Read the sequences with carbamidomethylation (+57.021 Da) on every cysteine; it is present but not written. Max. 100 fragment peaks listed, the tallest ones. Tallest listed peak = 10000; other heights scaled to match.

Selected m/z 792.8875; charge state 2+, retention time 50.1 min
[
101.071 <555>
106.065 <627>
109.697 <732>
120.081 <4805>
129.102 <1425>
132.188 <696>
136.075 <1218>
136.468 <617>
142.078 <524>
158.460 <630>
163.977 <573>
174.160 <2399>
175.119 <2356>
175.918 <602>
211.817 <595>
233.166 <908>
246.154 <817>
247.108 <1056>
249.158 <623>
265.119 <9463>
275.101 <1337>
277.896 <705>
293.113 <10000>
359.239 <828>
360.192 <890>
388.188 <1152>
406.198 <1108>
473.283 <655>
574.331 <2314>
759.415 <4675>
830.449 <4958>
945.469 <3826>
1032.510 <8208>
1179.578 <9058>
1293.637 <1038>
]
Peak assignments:
293.113	b2
265.119	a2
1179.578	y11
1032.510	y10
830.449	y8
120.081	Imm-F
759.415	y7
945.469	y9
175.119	y1
574.331	y5
275.101	b2-H2O
136.075	Imm-Y
388.188	b3-H2O
406.198	b3
359.239	y3
246.154	y2
473.283	y4
101.071	Imm-Q
Best hit: EYIFSDAGQTNLAR [0.99]
Modified residues: none
Formula: C69H105N19O24
Intensity explained: 82%
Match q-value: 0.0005

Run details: Protein digestion was performed with trypsin. Tandem mass spectra were obtained on Q Exactive.